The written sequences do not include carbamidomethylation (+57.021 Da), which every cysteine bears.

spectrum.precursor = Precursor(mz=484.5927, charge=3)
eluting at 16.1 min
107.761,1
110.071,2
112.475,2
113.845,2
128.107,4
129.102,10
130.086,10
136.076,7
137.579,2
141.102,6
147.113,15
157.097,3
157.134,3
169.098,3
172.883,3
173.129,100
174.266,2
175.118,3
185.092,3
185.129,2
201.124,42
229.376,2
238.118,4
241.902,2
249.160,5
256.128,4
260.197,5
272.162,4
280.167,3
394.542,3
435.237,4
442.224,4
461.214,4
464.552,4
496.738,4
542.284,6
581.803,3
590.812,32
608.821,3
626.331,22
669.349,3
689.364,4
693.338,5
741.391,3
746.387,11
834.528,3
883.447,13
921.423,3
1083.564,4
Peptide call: SLAPSIHGHEYIK 0.99
Modifications: none
Theoretical neutral mass: 1450.7569 Da
Mass error: -0.4 ppm
Explained intensity: 83%
Bond coverage: 8 of 12
Source protein: Maternal DNA replication licensing factor mcm3 (mmcm3, P49739)
Location: 302-314
Taxon: Xenopus laevis
Stretches of unproven order: S1-L2, S5-I6, H9-Y11
Fragment annotation: y1 at 147.113; y2 at 260.197; y5 at 689.364; y6 at 746.387; y7 at 883.447; y7++ at 442.224; y9 at 1083.564; y9++ at 542.284; y10++ at 590.812; y11++ at 626.331; b2 at 201.124; b3 at 272.162; y1-H2O at 129.102; y1-NH3 at 130.086; y10-H2O++ at 581.803; a2 at 173.129; internal AP-CO at 141.102; internal PS-CO at 157.097; internal LA-CO at 157.134; internal AP at 169.098; internal PS at 185.092; internal LA at 185.129; internal APS-H2O at 238.118; internal APS at 256.128; internal PSIH at 435.237; imm H at 110.071; imm Y at 136.076

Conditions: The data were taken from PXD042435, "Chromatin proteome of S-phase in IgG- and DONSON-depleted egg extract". Sample: Xenopus laevis. Recorded for this sample: material: egg extract replicating chromatin; fraction: band 06. Cleaved with trypsin. The peptides were measured on Orbitrap Fusion Lumos.